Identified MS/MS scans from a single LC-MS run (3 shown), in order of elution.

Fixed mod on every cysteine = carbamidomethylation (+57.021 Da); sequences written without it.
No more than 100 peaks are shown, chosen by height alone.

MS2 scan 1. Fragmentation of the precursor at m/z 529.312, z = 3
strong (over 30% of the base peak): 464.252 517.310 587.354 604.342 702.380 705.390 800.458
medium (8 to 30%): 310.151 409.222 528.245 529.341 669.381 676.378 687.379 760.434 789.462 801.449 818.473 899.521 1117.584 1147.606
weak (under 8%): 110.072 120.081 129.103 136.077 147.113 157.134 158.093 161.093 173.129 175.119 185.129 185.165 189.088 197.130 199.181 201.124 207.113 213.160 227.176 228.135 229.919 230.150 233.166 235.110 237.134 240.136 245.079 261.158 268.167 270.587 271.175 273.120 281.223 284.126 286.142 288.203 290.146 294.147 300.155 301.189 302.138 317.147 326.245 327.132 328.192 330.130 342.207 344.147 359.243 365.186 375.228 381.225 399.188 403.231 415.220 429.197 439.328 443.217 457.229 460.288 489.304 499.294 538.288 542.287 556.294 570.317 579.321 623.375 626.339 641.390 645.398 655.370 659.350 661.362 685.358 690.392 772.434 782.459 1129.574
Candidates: {"VLLLDDVLTSGTAIR": "99%"}
Modified residues: none
Molecular formula: C70H124N18O23
Theoretical neutral mass: 1584.9087 Da
Intensity explained: 46%
Neutral mass: 1584.914 Da
Residues whose order the peaks leave open: V1-L2
Explained peaks: 157.134 [internal AI-CO] | 158.093 [y1-NH3] | 161.093 [internal TS-CO] | 175.119 [y1] | 185.129 [internal AI] | 185.165 [a2] | 189.088 [internal TS] | 199.181 [internal LL-CO] | 213.160 [b2] | 227.176 [internal LL] | 271.175 [y2-NH3] | 288.203 [y2] | 317.147 [internal SGTA] | 326.245 [b3] | 330.130 [internal DDV] | 344.147 [internal LDD] | 359.243 [y3] | 439.328 [b4] | 443.217 [internal LDDV] | 457.229 [internal LLDD] | 460.288 [y4] | 517.310 [y5] | 604.342 [y6] | 641.390 [a6] | 669.381 [b6] | 705.390 [y7] | 800.458 [y8-H2O] | 801.449 [y8-NH3] | 818.473 [y8] | 1147.606 [y11]

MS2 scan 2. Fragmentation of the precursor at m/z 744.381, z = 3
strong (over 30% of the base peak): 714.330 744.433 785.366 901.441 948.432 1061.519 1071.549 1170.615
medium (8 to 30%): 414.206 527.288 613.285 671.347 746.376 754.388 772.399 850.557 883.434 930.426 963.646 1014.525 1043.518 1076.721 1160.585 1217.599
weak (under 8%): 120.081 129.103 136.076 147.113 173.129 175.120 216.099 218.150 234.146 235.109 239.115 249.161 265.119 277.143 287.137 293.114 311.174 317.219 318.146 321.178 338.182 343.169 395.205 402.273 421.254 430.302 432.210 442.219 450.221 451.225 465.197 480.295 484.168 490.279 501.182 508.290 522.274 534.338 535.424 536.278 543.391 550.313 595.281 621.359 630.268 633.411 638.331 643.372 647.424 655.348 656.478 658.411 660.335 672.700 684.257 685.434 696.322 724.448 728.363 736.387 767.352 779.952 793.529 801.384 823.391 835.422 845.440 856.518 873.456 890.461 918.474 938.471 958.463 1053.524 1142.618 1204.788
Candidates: {"THVGLYTELGVLYATYESSK": "99%"}
Modified residues: none
Molecular formula: C102H155N23O33
Theoretical neutral mass: 2230.1158 Da
Intensity explained: 68%
Neutral mass: 2230.121 Da
Residues whose order the peaks leave open: T1-H2
Explained peaks: 129.103 [y1-H2O] | 136.076 [imm(Y)] | 147.113 [y1] | 234.146 [y2] | 235.109 [internal YA] | 239.115 [b2] | 265.119 [internal YT] | 293.114 [internal YE] | 321.178 [y3] | 338.182 [b3] | 395.205 [b4] | 432.210 [y4-H2O] | 442.219 [b8-H2O²⁺] | 450.221 [y4] | 451.225 [y4 iso1] | 465.197 [internal ATYE] | 480.295 [a5] | 490.279 [b5-H2O] | 508.290 [b5] | 536.278 [b10²⁺] | 595.281 [y5-H2O] | 613.285 [y5] | 671.347 [b6] | 696.322 [y6-H2O] | 714.330 [y6] | 754.388 [b7-H2O] | 767.352 [y7-H2O] | 772.399 [b7] | 785.366 [y7] | 883.434 [b8-H2O] | 901.441 [b8] | 930.426 [y8-H2O] | 938.471 [y17-H2O²⁺] | 948.432 [y8] | 1014.525 [b9] | 1043.518 [y9-H2O] | 1053.524 [b10-H2O] | 1061.519 [y9] | 1071.549 [b10] | 1142.618 [a11] | 1160.585 [y10] | 1170.615 [b11] | 1217.599 [y11]

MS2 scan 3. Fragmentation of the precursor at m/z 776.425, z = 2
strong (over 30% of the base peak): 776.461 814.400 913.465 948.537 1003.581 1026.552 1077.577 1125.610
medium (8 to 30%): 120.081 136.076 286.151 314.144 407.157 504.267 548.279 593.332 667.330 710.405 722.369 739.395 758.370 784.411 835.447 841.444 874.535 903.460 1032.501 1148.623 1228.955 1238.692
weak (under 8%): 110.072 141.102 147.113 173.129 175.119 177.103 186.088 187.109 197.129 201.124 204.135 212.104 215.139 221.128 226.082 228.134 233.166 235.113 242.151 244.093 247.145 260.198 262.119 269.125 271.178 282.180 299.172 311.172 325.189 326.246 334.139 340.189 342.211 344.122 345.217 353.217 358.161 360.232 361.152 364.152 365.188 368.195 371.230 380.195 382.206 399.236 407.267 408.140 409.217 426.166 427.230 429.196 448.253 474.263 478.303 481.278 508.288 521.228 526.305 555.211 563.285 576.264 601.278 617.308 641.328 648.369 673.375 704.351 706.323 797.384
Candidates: {"GAGGALVLVFYDELK": "99%"}
Modified residues: none
Molecular formula: C73H114N16O21
Theoretical neutral mass: 1550.8344 Da
Intensity explained: 43%
Neutral mass: 1550.835 Da
Residues whose order the peaks leave open: G1-G3, G4-A5, D12-E13
Explained peaks: 120.081 [imm(F)] | 136.076 [imm(Y)] | 147.113 [y1] | 186.088 [b3] | 242.151 [internal GAL] | 247.145 [internal VF] | 260.198 [y2] | 286.151 [a5] | 299.172 [internal GGAL] | 314.144 [b5] | 326.246 [internal LVL] | 358.161 [internal DEL] | 371.230 [y3-H2O] | 399.236 [a6] | 408.140 [internal YDE] | 409.217 [b6-H2O] | 426.166 [internal FYD] | 427.230 [b6] | 504.267 [y4] | 508.288 [b7-H2O] | 521.228 [internal YDEL] | 526.305 [b7] | 555.211 [internal FYDE] | 667.330 [y5] | 739.395 [y14-NH3²⁺] | 814.400 [y6] | 913.465 [y7] | 1026.552 [y8] | 1125.610 [y9] | 1238.692 [y10]

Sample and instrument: The study's record names Homo sapiens and Toxoplasma gondii RH. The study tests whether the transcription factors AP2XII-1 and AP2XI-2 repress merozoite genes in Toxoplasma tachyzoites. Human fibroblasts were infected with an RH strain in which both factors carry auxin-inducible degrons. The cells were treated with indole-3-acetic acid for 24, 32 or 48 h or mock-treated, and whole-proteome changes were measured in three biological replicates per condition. Recorded for this sample: strain: RH AP2XII-1 mAID / AP2XI-2 mAID; material: infected human foreskin fibroblast cells; genotype: AP2XII-1 and AP2XI-2 conditional double knockdown (auxin-inducible degron); treatment: indole-3-acetic acid (AP2 depletion); time: 48 h; medium: DMEM with 10% fetal bovine serum. enzyme=trypsin. Spectra were acquired on Q Exactive HF.